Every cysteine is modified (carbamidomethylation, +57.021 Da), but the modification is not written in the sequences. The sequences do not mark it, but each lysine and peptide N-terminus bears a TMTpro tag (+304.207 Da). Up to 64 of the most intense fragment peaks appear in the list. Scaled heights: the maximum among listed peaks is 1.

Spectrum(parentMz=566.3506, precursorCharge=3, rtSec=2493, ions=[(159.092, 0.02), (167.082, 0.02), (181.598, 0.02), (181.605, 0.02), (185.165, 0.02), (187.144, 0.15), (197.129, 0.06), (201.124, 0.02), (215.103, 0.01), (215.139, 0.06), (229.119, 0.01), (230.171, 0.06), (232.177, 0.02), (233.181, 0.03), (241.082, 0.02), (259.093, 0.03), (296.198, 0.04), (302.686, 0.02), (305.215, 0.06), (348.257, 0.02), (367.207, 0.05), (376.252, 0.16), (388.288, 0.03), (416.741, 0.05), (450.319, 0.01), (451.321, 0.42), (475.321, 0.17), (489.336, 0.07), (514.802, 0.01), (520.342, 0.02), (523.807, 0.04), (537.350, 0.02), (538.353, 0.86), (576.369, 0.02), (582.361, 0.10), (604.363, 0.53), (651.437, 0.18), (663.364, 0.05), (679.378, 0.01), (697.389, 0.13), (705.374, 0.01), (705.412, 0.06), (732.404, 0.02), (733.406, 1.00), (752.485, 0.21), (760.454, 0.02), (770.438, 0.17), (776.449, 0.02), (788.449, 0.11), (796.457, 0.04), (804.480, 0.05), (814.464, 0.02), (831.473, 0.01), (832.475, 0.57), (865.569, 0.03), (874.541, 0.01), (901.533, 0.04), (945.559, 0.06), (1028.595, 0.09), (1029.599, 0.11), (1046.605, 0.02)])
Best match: AVEEVITISK
Probability: 0.99
Mods: only the fixed ones
Precursor mass error: +1.9 ppm
Backbone bonds with an ion: 9 of 9
From protein: Neurofilament medium polypeptide (Nefm, P08553)
Measured neutral mass: 1696.030 Da
Residues whose order the peaks leave open: none
Peak identities: 733.406: b4, 538.353: y2, 832.475: b5, 604.363: b3, 451.321: y1, 752.485: y4, 651.437: y3, 475.321: b2, 376.252: b1, 187.144: int. IT-CO, 1029.599: b7-H2O 13C, 1028.595: b7-H2O, 215.139: int. IT, 705.412: a4, 945.559: b6, 197.129: int. IT-H2O, 305.215: tag ion, 804.480: a5, 259.093: int. EE, 865.569: y5, 348.257: a1, 814.464: b5-H2O, 1046.605: b7, 576.369: a3, 520.342: y2-H2O, 241.082: int. EE-H2O, 201.124: int. IS, 229.119: int. VE

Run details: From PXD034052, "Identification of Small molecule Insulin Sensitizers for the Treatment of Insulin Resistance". Sample source (organism): Mus musculus. Sample conditions: multiplex: pooled TMTpro-16plex channels of mixed experimental conditions. Proteolysis was carried out with trypsin. The instrument was Orbitrap Eclipse, and the fragmentation method was HCD.